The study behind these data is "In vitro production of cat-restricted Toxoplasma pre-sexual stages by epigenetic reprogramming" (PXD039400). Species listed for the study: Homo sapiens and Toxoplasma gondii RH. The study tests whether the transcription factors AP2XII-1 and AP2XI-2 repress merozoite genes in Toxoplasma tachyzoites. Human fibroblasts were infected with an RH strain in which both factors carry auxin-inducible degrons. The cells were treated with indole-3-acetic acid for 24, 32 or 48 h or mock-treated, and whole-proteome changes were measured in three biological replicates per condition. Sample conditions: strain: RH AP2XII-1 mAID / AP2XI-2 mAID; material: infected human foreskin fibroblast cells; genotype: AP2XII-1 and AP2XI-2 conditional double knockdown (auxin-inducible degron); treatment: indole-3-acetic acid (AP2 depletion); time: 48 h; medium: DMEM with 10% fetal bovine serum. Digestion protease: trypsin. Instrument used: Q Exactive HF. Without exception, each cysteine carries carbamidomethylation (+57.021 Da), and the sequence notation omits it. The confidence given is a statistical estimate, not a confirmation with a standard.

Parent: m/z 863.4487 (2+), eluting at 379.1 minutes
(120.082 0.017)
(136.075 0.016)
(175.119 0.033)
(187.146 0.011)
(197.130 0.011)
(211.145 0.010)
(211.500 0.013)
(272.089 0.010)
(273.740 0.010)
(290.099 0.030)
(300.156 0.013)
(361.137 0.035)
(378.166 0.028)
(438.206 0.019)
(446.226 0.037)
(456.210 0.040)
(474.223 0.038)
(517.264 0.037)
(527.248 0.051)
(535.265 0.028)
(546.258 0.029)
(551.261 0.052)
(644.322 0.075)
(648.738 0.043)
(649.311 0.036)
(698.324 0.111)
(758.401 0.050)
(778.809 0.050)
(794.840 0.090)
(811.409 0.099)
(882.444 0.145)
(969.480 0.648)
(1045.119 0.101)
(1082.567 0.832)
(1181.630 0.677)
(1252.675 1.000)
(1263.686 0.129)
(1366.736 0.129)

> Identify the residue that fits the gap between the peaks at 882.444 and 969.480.
Gap: 87.036 | Match: serine (S) | Residue mass: 87.032

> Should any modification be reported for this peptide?
No.

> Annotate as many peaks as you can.
m/z 120.082: imm F
m/z 175.119: y1
m/z 272.089: b3-H2O
m/z 290.099: b3
m/z 300.156: int(DAL)
m/z 361.137: b4
m/z 446.226: a5
m/z 456.210: b5-H2O
m/z 474.223: b5
m/z 527.248: b6-H2O
m/z 551.261: y5
m/z 644.322: b7
m/z 698.324: y6
m/z 811.409: y7
m/z 882.444: y8
m/z 969.480: y9
m/z 1082.567: y10
m/z 1181.630: y11
m/z 1252.675: y12

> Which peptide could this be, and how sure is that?
1. SSDALAVLSALFGGFDR	99%